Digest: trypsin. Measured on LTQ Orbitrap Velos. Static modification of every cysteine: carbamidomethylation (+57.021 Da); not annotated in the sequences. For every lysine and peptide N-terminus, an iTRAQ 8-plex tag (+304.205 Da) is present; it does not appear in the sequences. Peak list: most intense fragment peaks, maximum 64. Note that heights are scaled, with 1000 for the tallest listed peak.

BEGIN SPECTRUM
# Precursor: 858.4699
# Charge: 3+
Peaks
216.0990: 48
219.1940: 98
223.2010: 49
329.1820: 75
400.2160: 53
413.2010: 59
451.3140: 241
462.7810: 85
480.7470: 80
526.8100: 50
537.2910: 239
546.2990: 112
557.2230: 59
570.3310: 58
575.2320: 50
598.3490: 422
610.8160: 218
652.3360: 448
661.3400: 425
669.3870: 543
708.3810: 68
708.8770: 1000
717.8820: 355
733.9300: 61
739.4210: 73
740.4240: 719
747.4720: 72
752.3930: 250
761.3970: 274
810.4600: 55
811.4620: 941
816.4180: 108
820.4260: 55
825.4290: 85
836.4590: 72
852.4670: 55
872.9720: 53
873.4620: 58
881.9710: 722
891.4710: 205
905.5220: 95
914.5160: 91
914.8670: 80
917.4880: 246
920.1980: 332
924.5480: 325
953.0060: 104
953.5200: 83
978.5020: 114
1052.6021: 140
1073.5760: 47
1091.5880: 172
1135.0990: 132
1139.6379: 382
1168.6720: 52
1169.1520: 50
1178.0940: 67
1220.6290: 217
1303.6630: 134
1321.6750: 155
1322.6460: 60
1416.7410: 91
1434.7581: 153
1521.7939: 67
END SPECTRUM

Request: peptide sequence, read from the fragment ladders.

The uncharged mass of the precursor at m/z 858.4699 (3+) is 2572.388 Da.

y ions: C-terminus first, starting mass water plus a proton (19.018):
y1 451.3140: +432.2962 = K(+304.21)
y2 598.3490: +147.0350 = M(+15.99)
y3 669.3870: +71.0380 = A
y4 740.4240: +71.0370 = A
y5 811.4620: +71.0380 = A
y6 924.5480: +113.0860 = L/I
y7 1052.6021: +128.0541 = Q
y8 1139.6379: +87.0358 = S
MH+ minus the last y ion: 1433.76 = a gap, left open

b series, N-terminal residue first, counted from a proton (1.007):
b(n) 820.4260: +819.4187 = a gap, left open
b(n) 891.4710: +71.0450 = A
b(n) 978.5020: +87.0310 = S
b(n) 1091.5880: +113.0860 = L/I
b(n) 1220.6290: +129.0410 = E
b(n) 1321.6750: +101.0460 = T
b(n) 1434.7581: +113.0831 = L/I
b(n) 1521.7939: +87.0358 = S

So far the sequence reads [819.4187]ASLETLSQLAAAM(ox)K, with masses in place of the unread parts. L is written for L/I.

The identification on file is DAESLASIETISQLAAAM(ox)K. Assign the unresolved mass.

(itraq8)-DAESL accounts for the 819.4187 gap (calc. 819.428).
Its calculated mass is 2572.388 Da, and the precursor gives 2572.388.

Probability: 0.99
Explained peaks:
int(SQ)	216.0990
int(ISQ)	329.1820
int(SQLA)	400.2160
y1	451.3140
y6 2+	462.7810
y7 2+	526.8100
y2	598.3490
y3	669.3870
y4	740.4240
y5	811.4620
b5	820.4260
prec-H2O 3+	852.4670
b6-H2O	873.4620
b6	891.4710
y6	924.5480
b7	978.5020
y7	1052.6021
b8-H2O	1073.5760
b8	1091.5880
y8	1139.6379
b9	1220.6290
b10-H2O	1303.6630
b10	1321.6750
b11-H2O	1416.7410
b11	1434.7581
b12	1521.7939